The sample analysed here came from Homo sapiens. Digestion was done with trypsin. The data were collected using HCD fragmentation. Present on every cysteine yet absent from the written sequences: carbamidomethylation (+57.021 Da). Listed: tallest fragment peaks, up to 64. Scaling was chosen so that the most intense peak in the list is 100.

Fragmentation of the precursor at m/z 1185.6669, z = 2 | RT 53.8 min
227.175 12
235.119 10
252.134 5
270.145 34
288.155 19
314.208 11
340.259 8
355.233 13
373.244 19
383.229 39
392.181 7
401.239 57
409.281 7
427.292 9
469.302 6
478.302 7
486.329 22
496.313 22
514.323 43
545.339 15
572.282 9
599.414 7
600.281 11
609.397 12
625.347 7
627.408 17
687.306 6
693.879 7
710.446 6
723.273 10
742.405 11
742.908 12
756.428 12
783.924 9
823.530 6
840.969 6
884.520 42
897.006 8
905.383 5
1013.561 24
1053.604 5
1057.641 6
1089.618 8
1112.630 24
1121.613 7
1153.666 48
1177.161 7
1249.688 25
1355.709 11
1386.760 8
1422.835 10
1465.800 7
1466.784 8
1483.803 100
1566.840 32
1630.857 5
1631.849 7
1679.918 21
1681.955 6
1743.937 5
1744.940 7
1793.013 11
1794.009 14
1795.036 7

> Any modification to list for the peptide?
Yes, the peptide bears oxidation on M8.

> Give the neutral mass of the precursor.
2369.319 Da [(m/z − 1.00728) × 2].

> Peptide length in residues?
20 residues.

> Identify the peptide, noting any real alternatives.
LSSLIILM(ox)PHHVEPLERLEK
Reliability: very strong, 99%

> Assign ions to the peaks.
227.18: int(LI), 235.12: int(PH), 270.15: b3-H2O, 288.16: b3, 314.21: int(SLI), 340.26: int(LII), 373.24: a4, 383.23: b4-H2O, 401.24: b4, 427.29: int(SLII), 486.33: a5, 496.31: b5-H2O, 514.32: b5, 545.34: y4, 599.41: a6, 609.40: b6-H2O, 625.35: y10²⁺, 627.41: b6, 693.88: y11²⁺, 742.41: y12²⁺, 742.91: y12²⁺ 13C, 823.53: b8-CH4SO, 884.52: y7, 1013.56: y8, 1057.64: b10-CH4SO, 1112.63: y9, 1153.67: precursor-CH4SO²⁺, 1177.16: precursor-NH3²⁺, 1249.69: y10, 1386.76: y11, 1465.80: y12-H2O, 1466.78: y12-NH3, 1483.80: y12, 1566.84: y13-CH4SO, 1679.92: y14-CH4SO, 1793.01: y15-CH4SO, 1794.01: y15-CH4SO 13C

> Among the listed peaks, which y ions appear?
y4, y7, y8, y9, y10, y11 and y12.

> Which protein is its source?
Serpin H1 (SERPINH1, P50454), residues 264 to 283.